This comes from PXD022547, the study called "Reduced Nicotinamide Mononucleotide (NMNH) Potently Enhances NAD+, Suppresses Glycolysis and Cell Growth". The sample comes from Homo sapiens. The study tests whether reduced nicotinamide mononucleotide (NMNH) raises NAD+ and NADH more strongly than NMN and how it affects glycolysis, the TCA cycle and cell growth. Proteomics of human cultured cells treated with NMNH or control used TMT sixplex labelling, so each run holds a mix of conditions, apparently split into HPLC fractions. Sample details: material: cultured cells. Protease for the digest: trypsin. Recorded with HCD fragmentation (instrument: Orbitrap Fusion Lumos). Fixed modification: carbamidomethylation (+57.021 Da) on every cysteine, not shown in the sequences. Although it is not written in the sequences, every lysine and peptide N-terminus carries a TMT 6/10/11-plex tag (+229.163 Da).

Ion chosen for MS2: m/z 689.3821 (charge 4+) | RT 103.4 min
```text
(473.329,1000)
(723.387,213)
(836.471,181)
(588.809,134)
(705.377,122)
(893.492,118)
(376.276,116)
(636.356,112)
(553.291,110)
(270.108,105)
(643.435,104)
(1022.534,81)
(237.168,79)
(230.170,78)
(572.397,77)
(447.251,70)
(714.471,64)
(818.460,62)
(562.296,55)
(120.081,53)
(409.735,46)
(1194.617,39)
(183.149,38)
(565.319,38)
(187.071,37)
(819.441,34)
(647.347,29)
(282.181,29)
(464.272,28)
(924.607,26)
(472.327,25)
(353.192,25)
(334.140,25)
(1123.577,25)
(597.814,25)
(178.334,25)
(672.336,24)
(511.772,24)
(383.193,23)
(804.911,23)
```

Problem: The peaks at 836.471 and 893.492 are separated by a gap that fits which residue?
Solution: Gap of 57.021 observed, consistent with residue mass 57.021 for glycine (G).

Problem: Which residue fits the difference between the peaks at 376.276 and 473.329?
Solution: The observed gap, 97.053, agrees with the residue mass of proline (P), 97.053.

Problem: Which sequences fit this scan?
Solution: AYTASLGETAVAFDFGPLAAVPK
Probability correct: 99%

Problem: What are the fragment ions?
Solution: 376.276 = y(1)+ | 473.329 = y(2)+ | 237.168 = y(2)++ | 572.397 = y(3)+ | 643.435 = y(4)+ | 714.471 = y(5)+ | 924.607 = y(7)+ | 464.272 = b(2)+ | 565.319 = b(3)+ | 636.356 = b(4)+ | 723.387 = b(5)+ | 836.471 = b(6)+ | 893.492 = b(7)+ | 1022.534 = b(8)+ | 1123.577 = b(9)+ | 1194.617 = b(10)+ | 705.377 = b(5)-H2O+ | 818.460 = b(6)-H2O+ | 187.071 = int GE | 282.181 = int PLA | 334.140 = int AFD | 120.081 = imm. F | 230.170 = cleaved tag

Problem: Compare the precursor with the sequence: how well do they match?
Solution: The expected m/z is 689.3834, making the error -1.9 ppm.